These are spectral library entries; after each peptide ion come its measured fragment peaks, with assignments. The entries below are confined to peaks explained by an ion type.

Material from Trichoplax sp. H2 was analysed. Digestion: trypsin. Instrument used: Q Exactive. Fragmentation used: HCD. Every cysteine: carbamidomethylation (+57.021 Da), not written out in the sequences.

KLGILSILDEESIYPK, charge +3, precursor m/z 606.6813
129.102=364(y1-H2O+) 130.086=119(y1-NH3+) 136.075=185(immonium Y) 147.112=206(y1+)
171.111=21(internal LG) 173.127=146(internal LS-CO) 183.111=73(internal LS-H2O) 199.070=30(internal ES-H2O)
201.122=151(internal LS) 217.080=147(internal ES) 226.154=189(y2-H2O+) 229.117=162(internal LD)
241.080=81(internal EE-H2O) 244.164=1000(y2+) 245.075=196(internal DE) 259.090=56(internal EE)
284.194=89(internal LGI) 296.195=61(internal ILS-H2O) 314.204=25(internal ILS) 371.229=51(internal GILS)
374.117=69(internal DEE) 384.297=45(a4+) 389.214=21(y3-H2O+) 397.277=25(internal LGIL)
407.225=506(y3+) 412.291=115(b4+) 461.149=30(internal DEES) 497.377=54(a5+)
520.309=86(y4+) 525.373=121(b5+) 584.409=30(a6+) 594.394=199(b6-H2O+)
612.405=275(b6+) 697.490=101(a7+) 707.478=115(b7-H2O+) 725.488=548(b7+)
736.383=245(y6+) 838.567=105(b8+) 865.426=189(y7+) 953.603=109(b9+)
962.445=25(y8-H2O+) 980.451=435(y8+) 1093.524=97(y9+) 1280.709=21(b12-H2O+)
Chance of being right: 99%